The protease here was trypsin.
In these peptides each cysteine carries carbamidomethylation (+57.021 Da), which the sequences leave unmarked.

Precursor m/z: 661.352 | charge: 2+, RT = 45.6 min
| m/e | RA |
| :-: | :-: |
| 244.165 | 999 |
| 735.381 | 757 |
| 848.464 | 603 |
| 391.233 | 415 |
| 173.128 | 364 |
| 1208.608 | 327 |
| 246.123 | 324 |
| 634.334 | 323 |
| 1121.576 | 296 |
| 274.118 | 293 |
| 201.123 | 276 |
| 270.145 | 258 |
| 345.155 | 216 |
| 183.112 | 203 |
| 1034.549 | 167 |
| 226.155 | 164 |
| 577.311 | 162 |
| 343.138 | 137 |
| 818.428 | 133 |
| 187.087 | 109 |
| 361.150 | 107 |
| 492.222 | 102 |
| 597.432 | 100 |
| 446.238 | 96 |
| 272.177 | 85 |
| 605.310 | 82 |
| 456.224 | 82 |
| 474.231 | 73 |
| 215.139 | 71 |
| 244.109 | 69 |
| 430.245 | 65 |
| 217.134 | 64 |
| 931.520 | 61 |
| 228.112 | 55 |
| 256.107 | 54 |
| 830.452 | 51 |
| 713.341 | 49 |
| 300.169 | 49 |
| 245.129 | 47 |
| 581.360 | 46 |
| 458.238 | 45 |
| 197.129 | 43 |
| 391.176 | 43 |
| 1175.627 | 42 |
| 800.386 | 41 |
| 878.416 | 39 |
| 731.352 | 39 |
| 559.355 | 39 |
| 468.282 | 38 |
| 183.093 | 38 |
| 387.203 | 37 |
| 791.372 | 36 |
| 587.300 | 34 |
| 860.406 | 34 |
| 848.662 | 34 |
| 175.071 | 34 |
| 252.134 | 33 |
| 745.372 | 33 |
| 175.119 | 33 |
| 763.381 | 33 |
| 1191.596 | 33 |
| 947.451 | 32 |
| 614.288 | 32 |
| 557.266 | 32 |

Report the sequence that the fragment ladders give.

From precursor m/z 661.352 and charge 2+, the neutral mass comes to 1320.689 Da.

y fragments, read from the C-terminus, starting with one water and one proton (19.018):
y2 244.165: +225.147 = a gap, perhaps K + P
y3 391.233: +147.068 = F
y4 577.311: +186.078 = W
y5 634.334: +57.023 = G
y6 735.381: +101.047 = T
y7 848.464: +113.083 = L/I
y8 1034.549: +186.085 = W
y9 1121.576: +87.027 = S
y10 1208.608: +87.032 = S
From the end of the y ladder to the whole peptide (MH+): 113.09 = L/I

For the b series, read from the N-terminus and start from a proton (1.007):
b2 201.123: +200.116 = a gap, perhaps L/I + S, or T + V
b4 474.231: +273.108 = a gap, perhaps C(+57.02) + L/I, or S + W

These steps get as far as LSSWLTGWF(225.147 Da), leaving the gaps open. Mass does not tell L from I, so L stands for either.

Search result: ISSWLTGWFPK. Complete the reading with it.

PK weighs 225.148, for the gap of 225.147.
Peptide mass: 1320.687 Da (calculated).

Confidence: confident
Matched peaks: 173.128: a2 | 175.071: int SS | 183.112: b2-H2O | 197.129: int LT-H2O | 201.123: b2 | 215.139: int LT | 217.134: int FP-CO | 226.155: y2-H2O | 244.109: int GW | 244.165: y2 | 245.129: int FP | 246.123: int SW-CO | 256.107: int SW-H2O | 270.145: b3-H2O | 272.177: int WL-CO | 274.118: int SW | 300.169: int WL | 343.138: int SSW-H2O | 345.155: int TGW | 361.150: int SSW | 387.203: int SWL | 391.176: int GWF | 391.233: y3 | 446.238: a4 | 456.224: b4-H2O | 458.238: int WLTG | 474.231: b4 | 492.222: int TGWF | 577.311: y4 | 634.334: y5 | 735.381: y6 | 830.452: y7-H2O | 848.464: y7 | 1034.549: y8 | 1121.576: y9 | 1208.608: y10